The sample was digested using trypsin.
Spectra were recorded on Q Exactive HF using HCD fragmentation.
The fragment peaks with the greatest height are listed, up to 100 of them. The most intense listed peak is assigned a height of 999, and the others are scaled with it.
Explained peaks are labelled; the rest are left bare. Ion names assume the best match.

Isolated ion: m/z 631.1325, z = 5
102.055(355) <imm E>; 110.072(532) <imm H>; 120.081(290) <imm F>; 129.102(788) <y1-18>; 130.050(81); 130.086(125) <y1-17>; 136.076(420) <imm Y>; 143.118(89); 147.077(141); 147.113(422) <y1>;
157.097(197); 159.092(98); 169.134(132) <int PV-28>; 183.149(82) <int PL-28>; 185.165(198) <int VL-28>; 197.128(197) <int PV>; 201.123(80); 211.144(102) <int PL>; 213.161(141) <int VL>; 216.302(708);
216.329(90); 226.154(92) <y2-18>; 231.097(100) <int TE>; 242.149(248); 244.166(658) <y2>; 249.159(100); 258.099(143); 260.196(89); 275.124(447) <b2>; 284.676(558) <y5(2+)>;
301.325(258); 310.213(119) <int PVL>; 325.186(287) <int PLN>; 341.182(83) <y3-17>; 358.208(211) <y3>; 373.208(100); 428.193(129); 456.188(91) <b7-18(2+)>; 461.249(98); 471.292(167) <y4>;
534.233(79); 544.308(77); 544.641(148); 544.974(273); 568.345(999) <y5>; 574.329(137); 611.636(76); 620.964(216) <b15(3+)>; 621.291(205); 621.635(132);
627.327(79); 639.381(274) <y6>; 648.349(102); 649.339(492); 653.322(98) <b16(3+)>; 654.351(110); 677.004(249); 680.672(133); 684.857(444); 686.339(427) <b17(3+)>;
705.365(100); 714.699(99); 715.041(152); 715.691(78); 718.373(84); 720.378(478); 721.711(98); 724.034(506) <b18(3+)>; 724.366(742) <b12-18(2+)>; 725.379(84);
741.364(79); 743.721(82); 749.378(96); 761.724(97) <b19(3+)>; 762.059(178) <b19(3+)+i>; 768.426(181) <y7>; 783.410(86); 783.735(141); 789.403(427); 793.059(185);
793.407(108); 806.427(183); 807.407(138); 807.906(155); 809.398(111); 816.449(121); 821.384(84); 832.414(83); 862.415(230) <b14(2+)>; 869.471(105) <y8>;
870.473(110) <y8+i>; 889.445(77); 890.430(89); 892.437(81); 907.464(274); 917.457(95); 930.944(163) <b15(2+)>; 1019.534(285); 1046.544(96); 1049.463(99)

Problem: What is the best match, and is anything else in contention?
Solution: HHTFYNELRVAPEEHPVLLTEAPLNPK
Est. probability: 0.99

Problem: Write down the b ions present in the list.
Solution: b2, b14, b15, b16, b17, b18 and b19.

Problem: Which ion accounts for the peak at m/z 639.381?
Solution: The peak at m/z 639.381 belongs to y6, i.e. the last 6 residues (APLNPK), charge 1+.

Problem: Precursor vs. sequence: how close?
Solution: The calculated m/z comes out at 631.1323, for an error of +0.3 ppm.